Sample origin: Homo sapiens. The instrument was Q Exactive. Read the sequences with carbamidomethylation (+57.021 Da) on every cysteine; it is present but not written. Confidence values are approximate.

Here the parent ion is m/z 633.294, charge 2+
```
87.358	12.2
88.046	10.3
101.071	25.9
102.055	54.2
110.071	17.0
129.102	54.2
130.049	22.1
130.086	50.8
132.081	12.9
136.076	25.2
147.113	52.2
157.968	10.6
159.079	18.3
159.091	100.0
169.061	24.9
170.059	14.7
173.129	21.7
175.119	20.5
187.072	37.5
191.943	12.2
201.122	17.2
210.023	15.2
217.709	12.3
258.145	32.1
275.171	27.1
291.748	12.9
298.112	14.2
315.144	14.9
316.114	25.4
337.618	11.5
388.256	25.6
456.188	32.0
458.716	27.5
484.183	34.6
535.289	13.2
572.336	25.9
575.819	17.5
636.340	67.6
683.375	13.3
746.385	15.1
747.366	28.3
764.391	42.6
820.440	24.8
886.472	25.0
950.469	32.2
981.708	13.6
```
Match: EGEWQTM[Oxidation]IQK 99%
PTMs: oxidation on M7; Elemental formula: C54H84N14O19S; Monoisotopic mass: 1264.5758 Da; Explained intensity: 68%; Protein: Ran-binding protein 9 (RANBP9, Q96S59); Location: 362-371; Organism: Homo sapiens; Neutral mass: 1264.573 Da; Order not fixed by the main ion series: E1-G2
Identified fragments: y1 +K 147.113; y2 +Q 275.171; y3 +I 388.256; y4 +M[Oxidation] 535.289; y5 +T 636.340; y6 +Q 764.391; y7 +W 950.469; b2 +EG 187.072; b3 +E 316.114; y1-H2O 129.102; y1-NH3 130.086; y2-NH3 258.145; y5-CH4SO 572.336; y6-H2O 746.385; y6-NH3 747.366; y7-CH4SO 886.472; b2-H2O 169.061; b4-H2O 484.183; a1 102.055; a2 159.079; WQ internal 315.144; imm(Q) 101.071; imm(W) 159.091